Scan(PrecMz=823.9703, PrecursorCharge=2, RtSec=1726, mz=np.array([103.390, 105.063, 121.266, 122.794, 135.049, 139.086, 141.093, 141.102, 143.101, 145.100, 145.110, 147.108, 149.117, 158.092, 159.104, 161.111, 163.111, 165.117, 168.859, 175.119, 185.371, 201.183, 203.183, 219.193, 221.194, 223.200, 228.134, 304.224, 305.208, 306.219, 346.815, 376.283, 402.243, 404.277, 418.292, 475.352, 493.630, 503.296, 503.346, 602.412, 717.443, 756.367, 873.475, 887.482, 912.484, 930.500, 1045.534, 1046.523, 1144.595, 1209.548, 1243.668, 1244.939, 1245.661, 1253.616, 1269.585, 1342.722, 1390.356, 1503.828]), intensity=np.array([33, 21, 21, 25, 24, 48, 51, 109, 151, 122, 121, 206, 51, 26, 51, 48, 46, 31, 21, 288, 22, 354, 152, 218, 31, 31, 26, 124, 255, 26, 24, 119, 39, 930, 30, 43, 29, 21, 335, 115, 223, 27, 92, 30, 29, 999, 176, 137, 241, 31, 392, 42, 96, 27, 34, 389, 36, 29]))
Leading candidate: [iTRAQ8plex]-VVVDGPSSVTGVAR
Conf.: firm, 99%
Formula: C64[13C]7H123N20[15N]O23; Theoretical neutral mass: 1645.9306 Da; Precursor error: -2.8 ppm; Explained intensity: 55%; Source protein: Large ribosomal subunit protein eL14 domain-containing protein (PCOR1329_LOCUS5864, A0ABN9Q0M9); Residues: 37-50; Observed mass: 1645.926 Da; Stretches of unproven order: P6-V9, G11-A13
What each peak is: 158.09 (y1-17), 175.12 (y1), 228.13 (internal GVA), 376.28 (a1), 402.24 (y4), 404.28 (b1), 475.35 (a2), 503.30 (y5), 503.35 (b2), 602.41 (b3), 717.44 (b4), 873.48 (y9), 912.48 (y10-18), 930.50 (y10), 1045.53 (y11), 1144.60 (y12), 1243.67 (y13)

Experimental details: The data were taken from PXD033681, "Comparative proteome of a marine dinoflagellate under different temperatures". Sample organism: Prorocentrum donghaiense. Sample conditions: material: cells; medium: K medium in filtered seawater (30 psu); itraq mix: 19, 22, 25 and 28 °C, two biological replicates each. Protease for the digest: trypsin. Fragmentation: HCD; instrument: Q Exactive.